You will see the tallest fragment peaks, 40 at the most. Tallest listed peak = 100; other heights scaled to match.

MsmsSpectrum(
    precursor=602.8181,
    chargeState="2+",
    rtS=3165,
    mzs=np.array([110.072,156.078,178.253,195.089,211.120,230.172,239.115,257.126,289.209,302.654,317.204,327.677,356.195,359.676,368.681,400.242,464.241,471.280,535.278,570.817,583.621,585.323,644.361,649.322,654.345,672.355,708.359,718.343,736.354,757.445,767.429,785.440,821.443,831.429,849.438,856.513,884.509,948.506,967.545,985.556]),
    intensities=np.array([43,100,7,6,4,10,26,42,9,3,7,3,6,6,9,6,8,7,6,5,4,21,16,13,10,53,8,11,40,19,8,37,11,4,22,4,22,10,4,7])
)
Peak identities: y1 = 156.08; y2 = 257.13; y3 = 356.20; b1 = 317.20; b2 = 464.24; b3 = 535.28; b4 = 649.32; b5 = 736.35; b6 = 849.44; b7 = 948.51; y2-H2O = 239.12; b2-CH4SO = 400.24; b3-CH4SO = 471.28; b4-CH4SO = 585.32; b5-CH4SO = 672.36; b5-H2O = 718.34; b6-CH4SO = 785.44; b6-H2O = 831.43; b7-CH4SO = 884.51; b8-CH4SO = 985.56; a1 = 289.21; a5 = 708.36; a6 = 821.44; precursor-CH4SO++ = 570.82; Imm-H = 110.07; whole tag = 230.17
Best hit: (+229.16)-SM(+15.99)ANSIVTH (99%)
Mods: a TMT 6/10/11-plex tag on the N-terminus and oxidation on M2
Formula: C47[13C]4H86N13[15N]O17S
Calculated monoisotopic mass: 1203.6121 Da
Precursor mass error: +7.9 ppm
Matched intensity: 84%
Backbone bonds with an ion: 8 of 8
From protein: Glutamyl-tRNA reductase (hemA, B8G2M3)
Organism: Desulfitobacterium hafniense
Measured neutral mass: 1203.622 Da
Order not fixed by the main ion series: none

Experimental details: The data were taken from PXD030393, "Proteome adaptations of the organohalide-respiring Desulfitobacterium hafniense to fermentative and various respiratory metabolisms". The analysed material came from Desulfitobacterium hafniense DCB-2. The sample: strain: DCB-2; material: cells; extract: OFF-Gel peptide fraction; fraction: 10. Peptides were produced with trypsin as the protease. The spectra come from Orbitrap Fusion Lumos, and fragmentation was by HCD.